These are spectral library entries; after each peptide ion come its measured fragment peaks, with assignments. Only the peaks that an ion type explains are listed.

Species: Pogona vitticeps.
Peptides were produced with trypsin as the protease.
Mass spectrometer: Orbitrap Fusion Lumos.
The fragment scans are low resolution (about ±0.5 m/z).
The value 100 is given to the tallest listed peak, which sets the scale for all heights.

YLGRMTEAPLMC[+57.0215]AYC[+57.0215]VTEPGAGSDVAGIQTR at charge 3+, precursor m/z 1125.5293
1228.64 <100.0> [y13]; 1458.74 <23.2> [y15]; 922.50 <20.7> [b8]; 1131.58 <19.3> [y12]; 1263.61 <16.7> [b11]; 1003.55 <13.9> [y10]; 851.40 <13.6> [b7]; 1357.66 <12.5> [y14];
744.45 <12.0> [y7]; 614.97 <10.8> [y13(2+)]; 1494.73 <10.3> [b13]; 1629.73 <9.7> [a14]; 1657.81 <9.5> [b14]; 645.38 <9.3> [y6]; 1557.83 <8.3> [y16]; 946.51 <8.0> [y9];
1211.67 <7.8> [y13-17]; 1074.57 <7.5> [y11]; 1717.78 <6.9> [y17]; 574.36 <6.5> [y5]; 1339.68 <5.5> [y14-18]; 712.43 <5.2> [b12(2+)]; 1186.62 <3.5> [b21(2+)]; 747.91 <3.5> [b13(2+)];
1476.69 <3.1> [b13-18]; 1019.65 <3.1> [b9]; 632.53 <3.1> [b11(2+)]
Chance of being right: 99%

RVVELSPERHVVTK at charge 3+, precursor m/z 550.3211
701.64 <100.0> [b12(2+)]; 544.58 <55.9> [p-18(3+)]; 652.05 <48.4> [b11(2+)]; 752.09 <42.5> [b13(2+)]; 743.10 <30.5> [b13-18(2+)]; 602.51 <27.8> [b10(2+)]; 248.19 <22.0> [y2]; 484.42 <13.4> [b4];
738.18 <11.9> [y13-18(2+)]; 501.78 <9.4> [b13(3+)]; 435.04 <9.1> [y7(2+) or b11(3+)]; 684.47 <9.0> [b6]; 230.20 <8.7> [y2-18]; 597.42 <8.5> [b5]; 965.57 <7.0> [y8]; 483.50 <6.0> [y8(2+)];
347.31 <4.7> [y3]
Chance of being right: 99%

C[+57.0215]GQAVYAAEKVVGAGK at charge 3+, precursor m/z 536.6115
547.05 <100.0> [y11(2+)]; 596.56 <63.2> [y12(2+)]; 724.40 <49.2> [y15(2+)]; 858.53 <47.8> [y9]; 631.81 <46.1> [y13(2+)]; 530.47 <45.1> [y6]; 929.58 <44.0> [y10]; 658.48 <42.4> [y7];
1092.66 <41.1> [y11]; 696.10 <38.7> [y14(2+)]; 787.53 <35.7> [y8]; 346.22 <29.4> [b3]; 218.15 <22.3> [b2]; 431.32 <21.9> [y5]; 465.34 <19.1> [y10(2+)]; 715.63 <18.0> [y15-18(2+)];
429.68 <17.7> [y9(2+)]; 498.30 <16.2> [b5-18]; 400.22 <16.2> [b4-17]; 417.23 <16.1> [b4]
Chance of being right: 99%